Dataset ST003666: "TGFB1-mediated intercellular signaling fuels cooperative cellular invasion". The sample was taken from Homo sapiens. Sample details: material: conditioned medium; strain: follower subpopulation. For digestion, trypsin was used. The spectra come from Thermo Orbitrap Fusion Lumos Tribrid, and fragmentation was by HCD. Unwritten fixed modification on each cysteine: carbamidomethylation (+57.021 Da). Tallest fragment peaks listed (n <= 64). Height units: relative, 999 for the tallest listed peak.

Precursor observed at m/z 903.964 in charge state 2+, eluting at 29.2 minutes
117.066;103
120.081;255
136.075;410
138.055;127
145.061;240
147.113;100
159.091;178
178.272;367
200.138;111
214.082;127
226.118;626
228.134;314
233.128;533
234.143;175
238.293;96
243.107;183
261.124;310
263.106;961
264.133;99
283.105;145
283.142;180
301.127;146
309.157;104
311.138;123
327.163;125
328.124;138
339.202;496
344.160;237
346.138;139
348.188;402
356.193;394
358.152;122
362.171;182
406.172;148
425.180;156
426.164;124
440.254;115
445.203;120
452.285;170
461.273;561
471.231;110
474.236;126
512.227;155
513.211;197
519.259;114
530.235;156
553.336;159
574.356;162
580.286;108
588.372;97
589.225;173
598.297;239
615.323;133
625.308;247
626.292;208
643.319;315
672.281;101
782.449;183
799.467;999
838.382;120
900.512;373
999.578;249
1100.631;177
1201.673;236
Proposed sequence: SGSNPYTTVTPQIINSK, probability 0.99
Molecular formula: C78H127N21O28 | Monoisotopic mass: 1805.9159 Da | Share of listed intensity explained: 43% | Backbone bonds with an ion: 12 of 16 | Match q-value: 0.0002 | Protein: Alpha-actinin-4 (ACTN4, O43707) | Observed mass: 1805.913 Da | Residues whose order the peaks leave open: S1-G2, S3-N4, P5-Y6, P11-Q12
Explained peaks: 799.467: y_7 | 461.273: y_4 | 339.202: int(PQI) | 136.075: imm(Y) | 348.188: y_3 | 900.512: y_8 | 999.578: y_9 | 145.061: b_2 | 344.160: int(PYT-H2O) | 1201.673: y_11 | 782.449: y_7-NH3 | 362.171: int(PYT) | 1100.631: y_10 | 234.143: y_2 | 589.225: b_6-NH3 | 452.285: int(PQII) | 574.356: y_5 | 425.180: b_5-H2O | 346.138: b_4 | 328.124: b_4-H2O | 214.082: b_3-H2O | 426.164: b_5-NH3 | 440.254: int(TPQI) | 117.066: a_2 | 147.113: y_1